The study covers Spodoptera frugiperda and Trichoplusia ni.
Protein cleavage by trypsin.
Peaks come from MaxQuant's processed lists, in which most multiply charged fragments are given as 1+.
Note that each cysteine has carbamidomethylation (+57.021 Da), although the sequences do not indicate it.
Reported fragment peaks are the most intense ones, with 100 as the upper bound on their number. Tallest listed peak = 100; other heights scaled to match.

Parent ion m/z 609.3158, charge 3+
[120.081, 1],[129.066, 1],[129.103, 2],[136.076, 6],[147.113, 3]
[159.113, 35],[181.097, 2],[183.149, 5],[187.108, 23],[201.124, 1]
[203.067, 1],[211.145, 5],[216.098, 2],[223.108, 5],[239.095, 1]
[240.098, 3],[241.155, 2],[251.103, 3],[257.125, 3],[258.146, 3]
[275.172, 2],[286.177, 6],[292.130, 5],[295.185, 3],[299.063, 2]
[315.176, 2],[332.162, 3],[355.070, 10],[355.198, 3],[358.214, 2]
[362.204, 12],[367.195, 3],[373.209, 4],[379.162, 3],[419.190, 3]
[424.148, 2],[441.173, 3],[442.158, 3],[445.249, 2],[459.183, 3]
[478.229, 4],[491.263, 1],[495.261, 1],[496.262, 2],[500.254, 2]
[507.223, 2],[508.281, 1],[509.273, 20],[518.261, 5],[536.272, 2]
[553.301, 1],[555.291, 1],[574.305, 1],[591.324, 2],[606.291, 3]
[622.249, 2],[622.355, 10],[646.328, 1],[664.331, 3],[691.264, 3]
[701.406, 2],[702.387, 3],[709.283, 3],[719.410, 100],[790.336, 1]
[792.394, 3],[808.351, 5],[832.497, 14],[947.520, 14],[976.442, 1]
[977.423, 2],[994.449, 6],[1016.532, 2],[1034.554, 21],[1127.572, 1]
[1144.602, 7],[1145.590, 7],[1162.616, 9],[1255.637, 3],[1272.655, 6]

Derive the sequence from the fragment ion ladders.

The precursor appears at m/z 609.3158 with charge 3+; its neutral mass is 1824.926 Da.

Stepping through the y ions from the C-terminus, beginning from water plus a proton (19.018):
y1 147.113: +128.095 = K
y2 275.172: +128.059 = Q
y3 362.204: +87.032 = S
y4 509.273: +147.069 = F
y5 622.355: +113.082 = L/I
y6 719.410: +97.055 = P
y7 832.497: +113.087 = L/I
y8 947.520: +115.023 = D
y9 1034.554: +87.034 = S
y10 1162.616: +128.062 = Q
Subtracting the last y ion from MH+: 663.32 = an unassigned stretch

From a start of one proton (1.007), the b ions read from the N-terminal end:
b2 187.108: +186.101 = a gap consistent with S + V
b3 286.177: +99.069 = V
b4 373.209: +87.032 = S
b5 536.272: +163.063 = Y
b6 664.331: +128.059 = Q
b7 792.394: +128.063 = Q
b9 994.449: +202.055 = a gap consistent with D + S

These steps get as far as [186.101]VSYQQSDLPLFSQK, leaving the gaps open. L stands for leucine or isoleucine, which have the same mass.

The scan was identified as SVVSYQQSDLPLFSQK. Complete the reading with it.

SV accounts for the 186.101 gap (calc. 186.100).
Total: 1824.926 Da calculated, 1824.926 Da from the precursor.

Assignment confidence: very high, 99%
Identified fragments: 147.11 is y_1 | 275.17 is y_2 | 362.20 is y_3 | 509.27 is y_4 | 622.36 is y_5 | 719.41 is y_6 | 832.50 is y_7 | 947.52 is y_8 | 1034.55 is y_9 | 1162.62 is y_10 | 187.11 is b_2 | 286.18 is b_3 | 373.21 is b_4 | 536.27 is b_5 | 664.33 is b_6 | 792.39 is b_7 | 994.45 is b_9 | 129.10 is y_1-H2O | 258.15 is y_2-NH3 | 491.26 is y_4-H2O | 701.41 is y_6-H2O | 702.39 is y_6-NH3 | 1144.60 is y_10-H2O | 1145.59 is y_10-NH3 | 1272.66 is y_11-H2O | 355.20 is b_4-H2O | 518.26 is b_5-H2O | 976.44 is b_9-H2O | 977.42 is b_9-NH3 | 159.11 is a_2 | 508.28 is a_5 | 183.15 is int(LP-CO) | 203.07 is int(SD) | 211.15 is int(LP) | 216.10 is int(QS) | 223.11 is int(SY-CO) | 251.10 is int(SY) | 257.13 is int(QQ) | 292.13 is int(YQ) | 358.21 is int(PLF) | 379.16 is int(SYQ) | 445.25 is int(PLFS) | 459.18 is int(QQSD) | 478.23 is int(VSYQ) | 507.22 is int(SYQQ) | 120.08 is immonium F | 136.08 is immonium Y